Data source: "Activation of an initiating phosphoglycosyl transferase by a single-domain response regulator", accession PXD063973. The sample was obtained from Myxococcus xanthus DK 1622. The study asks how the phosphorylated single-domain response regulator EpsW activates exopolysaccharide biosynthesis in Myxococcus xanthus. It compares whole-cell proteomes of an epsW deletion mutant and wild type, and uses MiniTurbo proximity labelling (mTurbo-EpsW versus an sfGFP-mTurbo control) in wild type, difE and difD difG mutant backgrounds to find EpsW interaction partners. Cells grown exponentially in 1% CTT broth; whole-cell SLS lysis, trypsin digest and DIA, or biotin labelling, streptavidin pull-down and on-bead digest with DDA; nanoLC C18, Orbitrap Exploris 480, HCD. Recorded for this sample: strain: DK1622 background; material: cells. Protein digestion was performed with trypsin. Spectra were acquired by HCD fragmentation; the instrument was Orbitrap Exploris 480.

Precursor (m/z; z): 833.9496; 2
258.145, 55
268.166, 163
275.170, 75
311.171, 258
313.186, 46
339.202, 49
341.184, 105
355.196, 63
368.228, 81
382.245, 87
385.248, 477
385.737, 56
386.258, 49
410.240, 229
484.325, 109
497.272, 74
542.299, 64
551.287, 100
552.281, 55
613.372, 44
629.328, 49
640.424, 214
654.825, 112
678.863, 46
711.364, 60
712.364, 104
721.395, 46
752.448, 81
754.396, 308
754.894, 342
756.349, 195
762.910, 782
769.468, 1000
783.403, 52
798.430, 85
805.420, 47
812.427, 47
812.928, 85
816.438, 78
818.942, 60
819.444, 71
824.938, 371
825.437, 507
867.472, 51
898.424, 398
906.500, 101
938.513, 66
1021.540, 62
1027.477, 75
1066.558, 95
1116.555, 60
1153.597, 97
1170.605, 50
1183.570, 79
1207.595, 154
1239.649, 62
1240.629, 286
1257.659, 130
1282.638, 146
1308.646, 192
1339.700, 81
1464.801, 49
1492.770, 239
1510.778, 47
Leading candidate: AAPAVSSGAADERVPLR 99%
Chemical formula: C70H119N23O24
Monoisotopic mass: 1665.8798 Da
Precursor error: +2.9 ppm
Explained intensity: 73%
Bonds covered: 13 of 16
Source protein: Dihydrolipoamide acetyltransferase component of pyruvate dehydrogenase complex (MXAN_4217, Q1D4N1)
Species: Myxococcus xanthus
Precursor neutral mass: 1665.885 Da
Specificity: one end was not made by the enzyme
Residues whose order the peaks leave open: P3-A4, G8-A9, P15-L16
Interpreted peaks:
y6: 769.468
y15 2+: 762.910
prec-NH3 2+: 825.437
b11: 898.424
prec-H2O 2+: 824.938
y15-NH3 2+ 13C: 754.894
y15-NH3 2+: 754.396
y12-NH3: 1240.629
b4: 311.171
b16: 1492.770
b5: 410.240
y5: 640.424
internal PAV: 268.166
b14: 1282.638
y12: 1257.659
y4: 484.325
b9: 712.364
y11-NH3: 1153.597
y10-NH3: 1066.558
a5: 382.245
y16 2+: 798.430
y6-NH3: 752.448
y3-NH3: 368.228
y13-NH3: 1339.700
b13: 1183.570
b12: 1027.477
b6: 497.272
y8-NH3: 938.513
y10 2+: 542.299
internal PAVS: 355.196
y12-H2O: 1239.649
internal AVS: 258.145
b10: 783.403
y7-NH3: 867.472
internal APAV: 339.202
y12 2+: 629.328
y13 2+: 678.863